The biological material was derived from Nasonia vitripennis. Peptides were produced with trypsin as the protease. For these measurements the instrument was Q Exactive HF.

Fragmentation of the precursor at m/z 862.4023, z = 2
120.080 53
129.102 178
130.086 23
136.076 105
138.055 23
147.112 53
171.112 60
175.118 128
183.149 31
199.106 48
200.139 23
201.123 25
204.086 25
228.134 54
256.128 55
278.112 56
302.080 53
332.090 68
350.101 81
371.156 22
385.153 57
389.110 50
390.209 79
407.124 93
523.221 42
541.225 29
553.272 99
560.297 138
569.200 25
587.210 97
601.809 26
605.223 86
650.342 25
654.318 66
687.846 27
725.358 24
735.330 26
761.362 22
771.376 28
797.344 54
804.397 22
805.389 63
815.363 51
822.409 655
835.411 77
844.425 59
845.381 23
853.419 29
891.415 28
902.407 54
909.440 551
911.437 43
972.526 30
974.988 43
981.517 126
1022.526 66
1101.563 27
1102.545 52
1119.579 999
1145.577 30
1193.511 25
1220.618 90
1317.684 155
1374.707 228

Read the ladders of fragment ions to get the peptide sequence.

The 2+ precursor ion, m/z 862.4023, has neutral mass 1722.790 Da.

Beginning at water plus a proton (19.018), read the y ions from the C-terminus:
y1 175.118: +156.100 = R
y3 390.209: +215.091 = possibly N + T, or Q + S (order not shown)
y4 553.272: +163.063 = Y
y5 654.318: +101.046 = T
y6 725.358: +71.040 = A
y7 822.409: +97.051 = P
y8 909.440: +87.031 = S
y9 1022.526: +113.086 = L/I
y10 1119.579: +97.053 = P
y11 1220.618: +101.039 = T
y12 1317.684: +97.066 = P
y13 1374.707: +57.023 = G
Difference between MH+ and the last y ion: 349.09 = residues left unassigned

b ladder from the N-terminus, baseline proton = 1.007:
b? 350.101: +349.094 = residues left unassigned
b? 407.124: +57.023 = G
b? 605.223: +198.099 = possibly P + T (order not shown)
b? 815.363: +210.140 = possibly L/I + P (order not shown)

Sequence with mass gaps: (349.094 Da)GPTPLSPATY(215.091 Da)R. Each L may be isoleucine.

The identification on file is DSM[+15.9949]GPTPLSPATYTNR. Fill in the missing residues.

- DSM[+15.9949]: calculated 349.094, observed 349.094
- TN: calculated 215.091, observed 215.091
Total: 1722.788 Da calculated, 1722.790 Da from the precursor.

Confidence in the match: 0.99
Matched peaks: 136.076 = Y immonium, 171.112 = int PT-CO, 175.118 = y1, 199.106 = int PT, 201.123 = int LS, 256.128 = int GPT, 332.090 = b3-H2O, 350.101 = b3, 389.110 = b4-H2O, 390.209 = y3, 407.124 = b4, 541.225 = b6-CH4SO, 553.272 = y4, 560.297 = y10^2, 587.210 = b6-H2O, 601.809 = y11-H2O^2, 605.223 = b6, 650.342 = y12-H2O^2, 654.318 = y5, 687.846 = y13^2, 725.358 = y6, 761.362 = y14^2, 797.344 = b8-H2O, 804.397 = y7-H2O, 805.389 = y7-NH3, 815.363 = b8, 822.409 = y7, 909.440 = y8, 1022.526 = y9, 1101.563 = y10-H2O, 1102.545 = y10-NH3, 1119.579 = y10, 1220.618 = y11, 1317.684 = y12, 1374.707 = y13